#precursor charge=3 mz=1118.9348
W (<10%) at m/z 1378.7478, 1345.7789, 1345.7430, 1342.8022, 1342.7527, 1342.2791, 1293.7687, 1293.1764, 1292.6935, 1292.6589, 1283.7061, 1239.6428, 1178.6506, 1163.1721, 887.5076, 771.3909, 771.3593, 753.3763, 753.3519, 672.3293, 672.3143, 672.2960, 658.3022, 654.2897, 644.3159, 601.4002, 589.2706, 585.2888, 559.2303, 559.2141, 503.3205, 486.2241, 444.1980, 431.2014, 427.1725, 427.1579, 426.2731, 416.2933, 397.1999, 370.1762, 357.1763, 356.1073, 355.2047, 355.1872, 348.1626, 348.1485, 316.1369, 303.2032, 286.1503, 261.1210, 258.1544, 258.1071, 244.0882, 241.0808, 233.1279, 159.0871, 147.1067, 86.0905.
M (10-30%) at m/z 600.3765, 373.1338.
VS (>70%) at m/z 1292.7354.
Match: LDQEWVPYSTSASLYIRPTFIGTEPSLGVK, 0.90
Molecular formula: C155H236N36O47
Calculated monoisotopic mass: 3353.7184 Da
Matched intensity: 26%
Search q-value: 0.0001
Protein match: Branched-chain-amino-acid aminotransferase, cytosolic (BCAT1, P54687)
Location: 147-176
Neutral mass: 3353.783 Da
Fragment annotation: {"y3": 303.2032, "b3": 357.1763, "internal DQE": 373.1338, "y4": 416.2933, "b4": 486.2241, "y5": 503.3205, "internal DQEW": 559.2141, "y6": 600.3765, "b5-H2O": 654.2897, "b5": 672.2960, "b6-H2O": 753.3519, "b6": 771.3593, "y24-H2O++": 1283.7061, "y24++": 1292.6935, "y13": 1345.7430}

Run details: Taxonomy: Homo sapiens. Experimental condition: strain: 414C2 induced pluripotent stem cell line; material: cells. Digestion of the proteins employed trypsin. Spectra were acquired on TripleTOF 5600.